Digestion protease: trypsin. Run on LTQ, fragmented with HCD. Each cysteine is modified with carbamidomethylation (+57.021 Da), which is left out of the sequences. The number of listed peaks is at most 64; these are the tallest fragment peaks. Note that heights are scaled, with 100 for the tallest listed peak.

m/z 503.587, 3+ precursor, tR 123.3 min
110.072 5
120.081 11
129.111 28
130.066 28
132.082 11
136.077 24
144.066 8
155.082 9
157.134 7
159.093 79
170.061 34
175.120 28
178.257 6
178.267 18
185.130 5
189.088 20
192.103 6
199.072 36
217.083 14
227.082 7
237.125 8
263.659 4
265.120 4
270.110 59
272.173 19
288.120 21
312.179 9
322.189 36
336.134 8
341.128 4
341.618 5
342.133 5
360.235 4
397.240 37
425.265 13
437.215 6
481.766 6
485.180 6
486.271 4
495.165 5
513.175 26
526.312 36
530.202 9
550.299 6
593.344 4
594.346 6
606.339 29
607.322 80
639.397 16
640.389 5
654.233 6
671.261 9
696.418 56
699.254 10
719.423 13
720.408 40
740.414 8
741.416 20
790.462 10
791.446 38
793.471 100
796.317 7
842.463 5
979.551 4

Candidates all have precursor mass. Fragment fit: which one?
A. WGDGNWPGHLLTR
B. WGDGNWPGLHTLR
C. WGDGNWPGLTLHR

C - WGDGNWPGLTLHR. Ion matches (b and y): 7 for A, 9 for B and 11 for C.

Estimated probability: 0.99
Peak assignments: 110.072 (imm. H) | 159.093 (imm. W) | 175.120 (y1) | 263.659 (y4 2+) | 312.179 (y2) | 341.128 (b3-H2O) | 397.240 (y7 2+) | 425.265 (y3) | 481.766 (y8-NH3 2+) | 513.175 (b5-NH3) | 526.312 (y4) | 530.202 (b5) | 639.397 (y5) | 696.418 (y6) | 699.254 (b6-NH3) | 793.471 (y7) | 979.551 (y8)